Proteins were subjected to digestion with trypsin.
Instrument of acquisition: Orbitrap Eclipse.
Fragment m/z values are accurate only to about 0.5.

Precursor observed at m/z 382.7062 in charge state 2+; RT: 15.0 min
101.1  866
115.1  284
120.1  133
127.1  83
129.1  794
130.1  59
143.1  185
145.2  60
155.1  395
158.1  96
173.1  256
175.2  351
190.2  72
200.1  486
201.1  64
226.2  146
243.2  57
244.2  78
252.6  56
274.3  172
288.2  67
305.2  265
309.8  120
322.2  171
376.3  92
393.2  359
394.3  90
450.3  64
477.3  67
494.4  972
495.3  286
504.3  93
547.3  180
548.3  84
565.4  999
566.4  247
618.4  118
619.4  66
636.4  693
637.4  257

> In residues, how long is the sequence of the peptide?
A total of 8 residues.

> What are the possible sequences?
GAAATAFR [firm]

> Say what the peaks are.
175.2 = y1, 322.2 = y2, 393.2 = y3, 494.4 = y4, 565.4 = y5, 636.4 = y6, 129.1 = b2, 200.1 = b3, 158.1 = y1-NH3, 305.2 = y2-NH3, 376.3 = y3-NH3, 477.3 = y4-NH3, 547.3 = y5-H2O, 618.4 = y6-H2O, 309.8 = y6-H2O++, 101.1 = a2, 243.2 = a4, 120.1 = Imm-F, 394.3 = y3 isotope, 495.3 = y4 isotope, 566.4 = y5 isotope, 637.4 = y6 isotope

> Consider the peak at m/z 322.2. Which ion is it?
The ion y2 gives the peak at m/z 322.2; it corresponds to the last 2 residues (FR), charge 1+.

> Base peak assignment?
The m/z 565.4 peak is y5, meaning the last 5 residues (ATAFR), charge 1+.

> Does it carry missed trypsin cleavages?
The peptide contains none.